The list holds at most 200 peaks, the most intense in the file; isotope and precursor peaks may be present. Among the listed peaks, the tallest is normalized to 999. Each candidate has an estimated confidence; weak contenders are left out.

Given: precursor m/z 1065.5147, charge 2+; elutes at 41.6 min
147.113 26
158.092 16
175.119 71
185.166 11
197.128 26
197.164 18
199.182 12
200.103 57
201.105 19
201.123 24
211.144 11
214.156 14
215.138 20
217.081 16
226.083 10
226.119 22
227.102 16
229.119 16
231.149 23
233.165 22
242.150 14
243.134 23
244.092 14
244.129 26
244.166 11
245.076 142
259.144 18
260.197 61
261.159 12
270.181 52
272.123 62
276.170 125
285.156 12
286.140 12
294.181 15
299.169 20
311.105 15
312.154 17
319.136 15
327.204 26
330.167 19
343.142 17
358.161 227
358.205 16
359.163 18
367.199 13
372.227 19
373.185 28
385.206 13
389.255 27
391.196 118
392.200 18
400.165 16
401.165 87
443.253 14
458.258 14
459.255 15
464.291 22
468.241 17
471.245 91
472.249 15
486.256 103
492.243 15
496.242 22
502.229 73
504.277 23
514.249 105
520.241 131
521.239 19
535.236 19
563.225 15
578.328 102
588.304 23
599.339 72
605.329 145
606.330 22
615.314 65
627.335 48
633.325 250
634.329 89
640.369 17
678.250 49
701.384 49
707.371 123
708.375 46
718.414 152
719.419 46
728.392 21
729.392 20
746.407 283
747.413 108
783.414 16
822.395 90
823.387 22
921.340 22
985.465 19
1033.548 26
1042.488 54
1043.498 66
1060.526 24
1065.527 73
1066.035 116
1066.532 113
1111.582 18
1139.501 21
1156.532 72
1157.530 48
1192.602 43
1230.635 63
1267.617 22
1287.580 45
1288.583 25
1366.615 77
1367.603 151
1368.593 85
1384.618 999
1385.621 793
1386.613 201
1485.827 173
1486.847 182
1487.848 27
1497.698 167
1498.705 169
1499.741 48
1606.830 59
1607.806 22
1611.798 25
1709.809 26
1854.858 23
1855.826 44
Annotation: y1+ = 147.113; y2+ = 260.197; y4+ = 464.291; y5+ = 578.328; y6+ = 707.371; y7+ = 822.395; y8+ = 985.465; y9+ = 1042.488; y10+ = 1156.532; y11+ = 1287.580; y12+ = 1384.618; y13+ = 1497.698; y16+ = 1854.858; b2+ = 276.170; b3+ = 391.196; b4+ = 520.241; b5+ = 633.325; b6+ = 746.407; y3-H2O+ = 389.255; y10-NH3+ = 1139.501; y12-H2O+ = 1366.615; y12-NH3+ = 1367.603; b2-NH3+ = 259.144; b3-H2O+ = 373.185; b4-H2O+ = 502.229; b5-H2O+ = 615.314; b6-H2O+ = 728.392; a4+ = 492.243; a5+ = 605.329; a6+ = 718.414; internal IP = 211.144; internal EI-CO = 215.138; internal DE-CO = 217.081; internal EN-H2O = 226.083; internal FL-CO = 233.165; internal EI = 243.134; internal EN = 244.092; internal KD = 244.129; internal DE = 245.076; internal FL = 261.159; internal PMN = 343.142; internal DEI = 358.161; internal PMNG = 400.165; internal DEII = 471.245; internal KDEI = 486.256; internal PMNGY = 563.225; internal PMNGYD = 678.250; internal DEI iso1 = 359.163; b3+ iso1 = 392.200; internal DEII iso1 = 472.249; a5+ iso1 = 606.330; b5+ iso1 = 634.329; y6+ iso1 = 708.375; a6+ iso1 = 719.419; b6-H2O+ iso1 = 729.392; b6+ iso1 = 747.413; y9+ iso1 = 1043.498; y10+ iso1 = 1157.530; y11+ iso1 = 1288.583; y12+ iso1 = 1385.621; y12+ iso2 = 1386.613; y13+ iso1 = 1498.705
Suggested sequence: FKDEIIPMNGYDENGFLK, probability 0.99
Modified residues: none
Molecular formula: C97H144N22O30S
Monoisotopic mass: 2129.0139 Da
Precursor mass error: +0.4 ppm
Intensity explained: 71%
Backbone bonds with an ion: 15 of 17
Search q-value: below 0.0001
Measured neutral mass: 2129.015 Da

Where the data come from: The proteins were cleaved with trypsin. Spectra from Q Exactive.